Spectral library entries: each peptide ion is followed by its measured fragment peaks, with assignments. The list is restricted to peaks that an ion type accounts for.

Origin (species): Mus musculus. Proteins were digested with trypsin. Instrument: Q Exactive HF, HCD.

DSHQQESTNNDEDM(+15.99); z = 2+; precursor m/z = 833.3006
166.0535|87 (y1+);
217.0822|20 (y2-CH4SO+);
263.0701|32 (y2-H2O+);
281.0807|100 (y2+);
340.1244|17 (b3+);
392.1124|30 (y3-H2O+);
468.1840|30 (b4+);
596.2445|17 (b5+);
725.2850|75 (b6+);
812.3151|23 (b7+);
895.3552|18 (b8-H2O+);
1027.4143|27 (b9+);
1256.4707|21 (b11+);
1385.5172|30 (b12+)
Confidence: 99%

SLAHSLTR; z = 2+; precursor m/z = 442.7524
158.0931|4 (y1-NH3+);
173.1287|100 (a2+);
175.1191|18 (y1+);
181.1085|9 (internal AH-CO);
201.1236|42 (b2+);
209.1037|23 (internal AH);
225.0979|3 (internal HS);
259.1407|5 (y2-NH3+);
272.1613|3 (b3+);
276.1669|5 (y2+);
296.1360|3 (internal AHS);
298.1696|20 (y5-H2O++);
307.1748|49 (y5++);
333.6879|15 (y6-H2O++);
342.6933|34 (y6++);
381.2250|8 (a4+);
389.2510|11 (y3+);
399.2351|9 (y7++);
409.2206|8 (b4+);
433.7463|7 (precursor-H2O++);
458.2740|3 (y4-H2O+);
459.2555|3 (y4-NH3+);
476.2832|85 (y4+);
496.2540|3 (b5+);
595.3315|3 (y5-H2O+);
596.3157|4 (y5-NH3+);
613.3425|54 (y5+);
667.3555|3 (y6-NH3+);
684.3793|81 (y6+)
Confidence: 99%

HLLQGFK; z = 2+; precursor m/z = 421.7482
147.1129|57 (y1+);
223.1554|100 (a2+);
242.1508|13 (internal LQ);
246.6504|11 (b4++);
251.1505|96 (b2+);
275.1608|6 (b5++);
294.1815|20 (y2+);
299.1719|13 (internal LQG);
333.1559|9 (internal QGF);
346.2239|30 (b3-H2O+);
351.2032|45 (y3+);
364.2343|13 (b3+);
412.2578|6 (internal LLQG);
461.2525|7 (y4-H2O+);
462.2364|15 (y4-NH3+);
479.2623|15 (y4+);
492.2924|7 (b4+);
549.3150|42 (b5+);
592.3464|88 (y5+);
668.3897|12 (a6+);
696.3828|11 (b6+);
705.4304|81 (y6+)
Confidence: 99%

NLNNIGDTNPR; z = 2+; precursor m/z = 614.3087
175.1192|3 (y1+);
200.1395|55 (a2+);
201.0986|2 (internal NN-CO);
210.1241|2 (b2-H2O+);
211.1078|6 (b2-NH3+);
228.1344|27 (b2+);
229.0933|11 (internal NN);
255.1452|8 (y2-NH3+);
272.1716|12 (y2+);
324.1669|3 (b3-H2O+);
325.1505|7 (b3-NH3+);
342.1774|14 (b3+);
369.1880|2 (y3-NH3+);
386.2147|3 (y3+);
428.2256|2 (a4+);
439.1935|8 (b4-NH3+);
456.2200|12 (b4+);
487.2625|36 (y4+);
552.2788|3 (b5-NH3+);
569.3038|5 (b5+);
602.2890|9 (y5+);
641.3045|3 (y6-H2O+);
642.2893|2 (y6-NH3+);
659.3110|100 (y6+);
772.3952|27 (y7+);
869.4117|4 (y8-NH3+);
886.4380|28 (y8+);
983.4559|14 (y9-NH3+);
1000.4814|48 (y9+)
Confidence: 99%